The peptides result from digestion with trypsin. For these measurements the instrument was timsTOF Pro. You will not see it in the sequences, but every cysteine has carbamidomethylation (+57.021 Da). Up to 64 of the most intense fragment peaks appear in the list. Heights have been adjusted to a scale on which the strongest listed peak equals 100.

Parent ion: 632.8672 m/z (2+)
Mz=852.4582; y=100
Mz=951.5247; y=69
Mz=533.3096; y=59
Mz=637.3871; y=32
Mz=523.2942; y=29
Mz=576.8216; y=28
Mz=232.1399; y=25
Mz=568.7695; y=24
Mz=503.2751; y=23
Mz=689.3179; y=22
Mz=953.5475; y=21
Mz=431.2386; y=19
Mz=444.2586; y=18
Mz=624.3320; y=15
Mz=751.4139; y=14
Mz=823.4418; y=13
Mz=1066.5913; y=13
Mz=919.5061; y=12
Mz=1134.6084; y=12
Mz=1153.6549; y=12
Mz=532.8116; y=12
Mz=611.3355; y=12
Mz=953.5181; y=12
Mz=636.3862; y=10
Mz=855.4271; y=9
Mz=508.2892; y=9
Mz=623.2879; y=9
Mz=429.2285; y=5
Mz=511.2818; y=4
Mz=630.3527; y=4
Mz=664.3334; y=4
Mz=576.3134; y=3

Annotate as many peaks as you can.
852.46 y7, 951.52 y8, 523.29 y4, 751.41 y6, 1134.61 y10-17, 532.81 y9^2+, 611.34 b6-18, 636.39 y5, 576.31 y10^2+

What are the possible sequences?
#1 ISIVTDIYGRK	0.99

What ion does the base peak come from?
The peak at m/z 852.4582 comes from y7, that is, the last 7 residues (TDIYGRK), charge 1+.

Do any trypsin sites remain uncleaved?
The enzyme failed to cut after R10, giving a count of 1.

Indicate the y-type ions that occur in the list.
y4, y5, y6, y7, y8, y9 and y10.

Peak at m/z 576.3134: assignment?
m/z 576.3134 is y10^2+: the last 10 residues (SIVTDIYGRK), charge 2+.